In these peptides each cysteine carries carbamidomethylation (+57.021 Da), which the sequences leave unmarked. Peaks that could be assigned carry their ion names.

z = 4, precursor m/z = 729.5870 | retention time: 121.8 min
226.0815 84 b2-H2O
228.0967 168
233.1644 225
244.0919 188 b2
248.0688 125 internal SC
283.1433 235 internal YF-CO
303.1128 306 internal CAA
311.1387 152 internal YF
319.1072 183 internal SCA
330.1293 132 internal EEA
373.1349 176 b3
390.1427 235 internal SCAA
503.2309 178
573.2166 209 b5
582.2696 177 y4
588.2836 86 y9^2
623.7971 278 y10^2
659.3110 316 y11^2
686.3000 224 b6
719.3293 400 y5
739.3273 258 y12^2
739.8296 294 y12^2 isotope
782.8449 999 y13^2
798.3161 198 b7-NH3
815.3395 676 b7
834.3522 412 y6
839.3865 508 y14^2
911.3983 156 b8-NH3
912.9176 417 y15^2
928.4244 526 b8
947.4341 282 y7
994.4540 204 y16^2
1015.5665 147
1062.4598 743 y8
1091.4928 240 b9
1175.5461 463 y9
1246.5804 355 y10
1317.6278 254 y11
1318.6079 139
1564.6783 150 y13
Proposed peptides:
1. NEEEALEIYFLSCAAIDIDHFMER: 0.99
Mods: only the fixed ones | Chemical formula: C128H191N31O43S2 | Monoisotopic mass: 2914.3153 Da | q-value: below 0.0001 | Protein match: Inner membrane protein YebE (yebE, P33218) | Taxon: Escherichia coli | Measured neutral mass: 2914.319 Da | Residues the ladder does not order: N1-E2, E4-A5, F21-R24

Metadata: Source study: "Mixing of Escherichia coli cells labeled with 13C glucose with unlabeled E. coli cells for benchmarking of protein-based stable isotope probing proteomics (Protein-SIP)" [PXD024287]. The sample was prepared from Escherichia coli. Conditions of this sample: strain: K-12; material: cell pellet; medium: M9 minimal medium with glucose. The proteins underwent trypsin digestion. Instrument and fragmentation method: Q Exactive Plus, HCD.